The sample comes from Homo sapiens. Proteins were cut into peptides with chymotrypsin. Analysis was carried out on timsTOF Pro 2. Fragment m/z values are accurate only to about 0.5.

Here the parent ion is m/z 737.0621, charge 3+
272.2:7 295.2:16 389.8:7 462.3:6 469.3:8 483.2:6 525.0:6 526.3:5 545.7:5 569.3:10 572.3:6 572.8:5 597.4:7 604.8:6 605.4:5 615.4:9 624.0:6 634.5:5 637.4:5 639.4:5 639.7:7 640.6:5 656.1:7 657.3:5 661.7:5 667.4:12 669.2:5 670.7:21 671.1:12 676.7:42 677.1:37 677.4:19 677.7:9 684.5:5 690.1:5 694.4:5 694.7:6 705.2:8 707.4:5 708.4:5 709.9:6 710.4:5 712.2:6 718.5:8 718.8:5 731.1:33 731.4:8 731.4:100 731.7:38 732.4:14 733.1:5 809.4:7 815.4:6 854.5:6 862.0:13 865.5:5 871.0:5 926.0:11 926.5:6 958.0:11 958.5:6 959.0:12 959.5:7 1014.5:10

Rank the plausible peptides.
EKTKQGVTEAAEKTKEGVLY
Probability: 0.99
Alternatives: n/a

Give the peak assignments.
731.4 p-18^3
676.7 b_19^3
295.2 y_2
862.0 y_16^2
958.0 b_18^2
926.0 y_17^2
1014.5 b_19^2
569.3 y_10^2
615.4 b_5
809.4 y_7
597.4 b_5-18
604.8 y_11^2
815.4 b_15^2
854.5 b_8-18
572.3 b_11^2
708.4 y_6

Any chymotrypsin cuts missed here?
The number of missed sites is 1: after L19.

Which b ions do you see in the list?
b5, b11, b15, b18 and b19.